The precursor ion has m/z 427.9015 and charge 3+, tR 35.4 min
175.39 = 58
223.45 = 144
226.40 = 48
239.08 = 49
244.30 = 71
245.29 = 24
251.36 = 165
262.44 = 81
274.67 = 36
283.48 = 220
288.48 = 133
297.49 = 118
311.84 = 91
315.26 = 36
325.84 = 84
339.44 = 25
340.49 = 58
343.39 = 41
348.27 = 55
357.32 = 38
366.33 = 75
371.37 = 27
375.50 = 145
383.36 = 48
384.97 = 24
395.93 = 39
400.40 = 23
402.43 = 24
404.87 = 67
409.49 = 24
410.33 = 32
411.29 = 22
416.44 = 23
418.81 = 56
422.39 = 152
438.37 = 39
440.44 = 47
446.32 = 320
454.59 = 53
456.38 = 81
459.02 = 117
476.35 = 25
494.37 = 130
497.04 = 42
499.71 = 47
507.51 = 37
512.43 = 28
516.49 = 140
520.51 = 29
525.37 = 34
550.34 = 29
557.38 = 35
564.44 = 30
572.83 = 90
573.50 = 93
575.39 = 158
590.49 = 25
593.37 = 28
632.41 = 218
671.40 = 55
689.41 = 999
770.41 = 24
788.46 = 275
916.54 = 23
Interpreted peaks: 262.44 -> y2; 375.50 -> y3; 446.32 -> y4; 575.39 -> y5; 632.41 -> y6; 689.41 -> y7; 788.46 -> y8; 916.54 -> y9; 459.02 -> y9^2; 516.49 -> y10^2; 572.83 -> y11^2; 251.36 -> b2; 366.33 -> b3; 494.37 -> b4; 593.37 -> b5; 325.84 -> b6^2; 418.81 -> b8^2; 244.30 -> y2-H2O; 357.32 -> y3-H2O; 557.38 -> y5-H2O; 348.27 -> b3-H2O; 476.35 -> b4-H2O; 288.48 -> y5^2 or b5-H2O^2; 422.39 -> precursor-H2O^3
Potential peptides:
#1 HLDKVGGEALSR (near certain, 99%)
Formula: C54H92N18O18 | Calculated mass: 1280.6837 Da | Precursor mass error: -0.8 ppm | Share of listed intensity explained: 64% | Bond coverage: 10 of 11 | From protein: Hemoglobin subunit alpha-D-like (LOC110089112, A0A6J0V5V6) | Protein's organism: Pogona vitticeps | Precursor neutral mass: 1280.683 Da

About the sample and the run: The sample material stems from Pogona vitticeps. Proteolysis was carried out with trypsin. Spectra from Orbitrap Fusion Lumos. Fragment m/z values are accurate only to about 0.5.